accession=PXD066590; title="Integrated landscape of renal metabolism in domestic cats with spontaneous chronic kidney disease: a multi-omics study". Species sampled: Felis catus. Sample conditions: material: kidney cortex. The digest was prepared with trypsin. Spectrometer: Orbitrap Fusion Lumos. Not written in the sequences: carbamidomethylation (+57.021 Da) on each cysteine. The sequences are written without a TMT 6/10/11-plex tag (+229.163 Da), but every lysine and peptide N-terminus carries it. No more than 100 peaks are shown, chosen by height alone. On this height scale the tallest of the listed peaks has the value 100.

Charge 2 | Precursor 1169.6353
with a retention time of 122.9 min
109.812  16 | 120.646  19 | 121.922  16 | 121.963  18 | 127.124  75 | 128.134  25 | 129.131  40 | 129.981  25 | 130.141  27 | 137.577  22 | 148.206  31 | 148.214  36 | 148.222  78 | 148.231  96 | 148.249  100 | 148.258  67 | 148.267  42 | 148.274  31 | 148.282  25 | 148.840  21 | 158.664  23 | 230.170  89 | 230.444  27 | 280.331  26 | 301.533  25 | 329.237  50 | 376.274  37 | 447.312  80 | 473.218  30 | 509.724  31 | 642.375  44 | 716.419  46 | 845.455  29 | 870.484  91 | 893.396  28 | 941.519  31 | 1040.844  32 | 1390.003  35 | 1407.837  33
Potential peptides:
#1 VQANLDAPDINIEGPDAK	90%
Molecular formula: C96[13C]8H170N24[15N]2O34
Calculated monoisotopic mass: 2337.2582 Da
Intensity explained: 42%
Bond coverage: 8 of 17
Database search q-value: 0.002
Organism: Felis catus
Order not fixed by the main ion series: Q2-N4, L5-D6, P8-I12, G14-D16
Peak identities:
b6	870.48
whole tag	230.17
y2	447.31
reporter ion	127.12
b1	329.24
y5	716.42
b4	642.38
reporter ion	129.13
y1	376.27
b7	941.52
y6	845.46
reporter ion	130.14
reporter ion	128.13